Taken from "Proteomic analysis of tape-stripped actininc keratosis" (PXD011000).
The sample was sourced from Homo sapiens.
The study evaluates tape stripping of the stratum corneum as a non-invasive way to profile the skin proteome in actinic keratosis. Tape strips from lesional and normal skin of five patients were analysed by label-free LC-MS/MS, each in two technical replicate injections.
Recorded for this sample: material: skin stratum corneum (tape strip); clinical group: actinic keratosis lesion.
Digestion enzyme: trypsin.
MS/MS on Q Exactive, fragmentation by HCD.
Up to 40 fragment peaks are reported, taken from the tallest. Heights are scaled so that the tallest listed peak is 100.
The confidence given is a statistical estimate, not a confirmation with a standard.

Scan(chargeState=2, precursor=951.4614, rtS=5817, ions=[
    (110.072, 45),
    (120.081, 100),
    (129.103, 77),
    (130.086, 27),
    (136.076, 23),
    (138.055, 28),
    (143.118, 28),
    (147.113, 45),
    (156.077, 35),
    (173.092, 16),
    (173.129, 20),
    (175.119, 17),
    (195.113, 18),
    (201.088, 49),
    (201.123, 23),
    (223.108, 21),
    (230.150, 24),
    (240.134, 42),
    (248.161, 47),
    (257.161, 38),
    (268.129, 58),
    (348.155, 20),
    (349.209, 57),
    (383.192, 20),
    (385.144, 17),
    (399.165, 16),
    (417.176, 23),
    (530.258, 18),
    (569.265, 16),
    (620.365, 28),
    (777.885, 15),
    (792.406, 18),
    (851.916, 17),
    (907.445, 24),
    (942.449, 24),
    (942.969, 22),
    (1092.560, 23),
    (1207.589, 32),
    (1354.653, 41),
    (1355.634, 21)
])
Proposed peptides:
  EAFSLFDK(cam)DGDGTITTK	medium, 75%
  EAFSLFDKD(cam)GDGTITTK	very low, 10%
Observed mass: 1900.908 Da
What each peak is under the best match:
m/z 120.081: F immonium
m/z 129.103: y_1-H2O
m/z 130.086: y_1-NH3
m/z 147.113: y_1
m/z 173.092: a_2
m/z 173.129: int(SL-CO)
m/z 201.088: b_2
m/z 201.123: int(SL)
m/z 230.150: y_2-H2O
m/z 248.161: y_2
m/z 348.155: b_3
m/z 349.209: y_3
m/z 417.176: b_4-H2O
m/z 530.258: b_5-H2O
m/z 620.365: y_6
m/z 777.885: y_14^2+
m/z 792.406: y_8
m/z 907.445: y_9
m/z 942.449: precursor-H2O^2+
m/z 1092.560: y_10
m/z 1207.589: y_11
m/z 1354.653: y_12